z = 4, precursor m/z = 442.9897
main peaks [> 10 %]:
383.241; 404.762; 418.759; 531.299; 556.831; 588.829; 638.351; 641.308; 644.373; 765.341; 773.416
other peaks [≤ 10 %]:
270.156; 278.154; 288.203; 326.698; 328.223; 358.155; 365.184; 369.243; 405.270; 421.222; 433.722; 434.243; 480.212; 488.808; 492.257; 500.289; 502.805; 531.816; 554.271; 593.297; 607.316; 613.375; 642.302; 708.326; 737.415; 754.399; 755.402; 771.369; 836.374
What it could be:
* RRPEILAPAGDLDSMK, probability 0.99
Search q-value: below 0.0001
Organism: Myxococcus xanthus
Annotated peaks:
b4(2+)	270.16
y2	278.15
b5(2+)	326.70
y3	365.18
b6(2+)	383.24
b7(2+)	418.76
y4	480.21
b9(2+)	502.81
b11(2+)	588.83
y5	593.30
y12-17(2+)	607.32
y6	708.33
y7	765.34
y8	836.37

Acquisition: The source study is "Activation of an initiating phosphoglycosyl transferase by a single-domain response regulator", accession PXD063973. This sample is of Myxococcus xanthus DK 1622 origin. Recorded for this sample: strain: DK1622 background; material: cells. The proteins had been digested by trypsin. Spectra were acquired by HCD fragmentation; the instrument was Orbitrap Exploris 480.